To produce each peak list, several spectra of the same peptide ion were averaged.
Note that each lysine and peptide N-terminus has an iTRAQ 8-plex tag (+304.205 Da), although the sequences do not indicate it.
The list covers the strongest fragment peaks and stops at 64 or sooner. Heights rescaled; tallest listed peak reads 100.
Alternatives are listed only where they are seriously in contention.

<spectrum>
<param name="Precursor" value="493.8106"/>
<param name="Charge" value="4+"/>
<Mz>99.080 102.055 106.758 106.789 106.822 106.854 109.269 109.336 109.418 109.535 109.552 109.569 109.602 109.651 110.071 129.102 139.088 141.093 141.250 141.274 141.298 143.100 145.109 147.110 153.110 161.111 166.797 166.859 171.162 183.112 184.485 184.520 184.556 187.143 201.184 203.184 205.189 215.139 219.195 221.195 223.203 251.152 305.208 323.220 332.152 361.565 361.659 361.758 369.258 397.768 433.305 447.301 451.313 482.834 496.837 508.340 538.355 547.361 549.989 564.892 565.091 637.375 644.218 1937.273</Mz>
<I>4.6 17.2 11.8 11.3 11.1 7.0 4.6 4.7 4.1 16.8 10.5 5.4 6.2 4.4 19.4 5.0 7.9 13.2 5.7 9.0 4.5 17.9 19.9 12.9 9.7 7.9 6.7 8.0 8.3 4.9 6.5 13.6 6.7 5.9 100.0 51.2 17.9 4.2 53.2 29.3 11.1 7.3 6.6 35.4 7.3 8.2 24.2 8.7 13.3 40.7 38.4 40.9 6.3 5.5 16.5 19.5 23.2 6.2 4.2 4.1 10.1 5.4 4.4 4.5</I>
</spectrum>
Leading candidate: KGVVTLEEGK [secure]
Modified residues: only the fixed ones
Elemental formula: C67[13C]21H154N21[15N]3O25
Matched peaks:
- immonium E, 102.055
- whole tag, 305.208
- b(1)^2, 369.258
- b(2)^2, 397.768
- y(1)-H2O, 433.305
- b(3)^2, 447.301
- y(1), 451.313
- b(4)^2, 496.837
- y(2), 508.340
- b(5)-H2O^2, 538.355
- b(5)^2, 547.361
- y(3), 637.375

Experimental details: The sample originates from Arabidopsis thaliana. The fragments were produced by HCD.